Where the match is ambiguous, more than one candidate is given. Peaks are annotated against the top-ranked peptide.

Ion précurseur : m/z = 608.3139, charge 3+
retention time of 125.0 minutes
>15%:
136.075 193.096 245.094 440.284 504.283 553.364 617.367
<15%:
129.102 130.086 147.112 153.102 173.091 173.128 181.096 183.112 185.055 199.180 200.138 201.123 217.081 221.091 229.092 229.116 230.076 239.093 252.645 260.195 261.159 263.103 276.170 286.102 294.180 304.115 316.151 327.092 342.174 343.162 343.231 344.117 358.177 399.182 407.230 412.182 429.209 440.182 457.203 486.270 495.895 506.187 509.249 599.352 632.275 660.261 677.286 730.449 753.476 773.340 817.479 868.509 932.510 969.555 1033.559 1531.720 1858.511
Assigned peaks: {"y1 +K": 147.112, "y2 +I": 260.195, "y3 +M(ox)": 407.230, "y4 +P": 504.283, "y4(2+)": 252.645, "y5 +L": 617.367, "y6 +L": 730.449, "y7 +S": 817.479, "y8 +D": 932.510, "y9 +T": 1033.559, "b2 +GY": 221.091, "b6": 677.286, "y1-18": 129.102, "y1-17": 130.086, "y3-64": 343.231, "y4-64": 440.284, "y4-18": 486.270, "y5-64": 553.364, "y8-64": 868.509, "y9-64": 969.555, "b6-17": 660.261, "b7-17": 773.340, "a2": 193.096, "int(SL-28)": 173.128, "int(SL-18)": 183.112, "int(SL)": 201.123, "int(TD)": 217.081, "int(NN)": 229.092, "int(ID)": 229.116, "int(DN)": 230.076, "int(PM(ox))": 245.094, "int(TDS-18)": 286.102, "int(TDS)": 304.115, "int(DSL)": 316.151, "int(NNL)": 342.174, "int(IDN)": 343.162, "int(DNN)": 344.117, "int(LPM(ox))": 358.177, "int(IDNN)": 457.203, "imm. Y": 136.075}
Sequences that fit:
#1 GYIDNNLTDSLLPM(ox)IK, probability 99%
Modified residues: oxidation on M14; Theoretical neutral mass: 1821.9183 Da; Intensity explained: 87%; Bonds covered: 11 of 15; Observed mass: 1821.920 Da

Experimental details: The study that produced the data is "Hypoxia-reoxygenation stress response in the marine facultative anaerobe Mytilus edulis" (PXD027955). Organism(s): Mytilus edulis. Digested with trypsin. The experiment used Q Exactive as its mass spectrometer.